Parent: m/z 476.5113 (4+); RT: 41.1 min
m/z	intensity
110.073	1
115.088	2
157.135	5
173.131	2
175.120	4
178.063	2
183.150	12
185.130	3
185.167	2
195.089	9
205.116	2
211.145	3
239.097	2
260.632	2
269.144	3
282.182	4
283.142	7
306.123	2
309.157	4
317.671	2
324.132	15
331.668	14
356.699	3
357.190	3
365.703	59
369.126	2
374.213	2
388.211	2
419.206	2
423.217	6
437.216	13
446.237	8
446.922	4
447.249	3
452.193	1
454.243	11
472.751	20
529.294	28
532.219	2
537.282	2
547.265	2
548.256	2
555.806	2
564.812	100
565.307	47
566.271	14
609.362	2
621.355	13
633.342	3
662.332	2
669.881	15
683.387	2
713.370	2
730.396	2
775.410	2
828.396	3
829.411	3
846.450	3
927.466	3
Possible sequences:
1) GHELQPLAIVDQRPSSR (prob. 99%)
Modifications: none
Chemical formula: C81H135N27O26
Monoisotopic mass: 1902.0072 Da
Matched intensity: 77%
From protein: Gap junction alpha-1 protein (GJA1, P17302)
Order not fixed by the main ion series: G1-H2, Q12-R13, P14-S16
Annotation: 110.073 H immonium; 157.135 internal-LA-CO; 175.120 y1; 183.150 internal-PL-CO; 185.130 internal-LA; 195.089 b2; 211.145 internal-PL; 282.182 internal-PLA; 283.142 b5 2+; 306.123 b3-H2O; 324.132 b3; 331.668 b6 2+; 356.699 y6-H2O 2+; 357.190 y6-NH3 2+; 365.703 y6 2+; 388.211 b7 2+; 419.206 b4-H2O; 423.217 y7 2+; 437.216 b4; 446.237 y4; 446.922 y12 3+; 472.751 y8 2+; 529.294 y9 2+; 547.265 b5-H2O; 555.806 y10-H2O 2+; 564.812 y10 2+; 609.362 internal-PLAIVD; 621.355 y11 2+; 662.332 b6; 669.881 y12 2+; 713.370 y6-NH3; 730.396 y6; 775.410 b7; 828.396 y7-NH3; 846.450 b8; 927.466 y8-NH3

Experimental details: This sample is of Homo sapiens origin. Precursor fragmentation: HCD.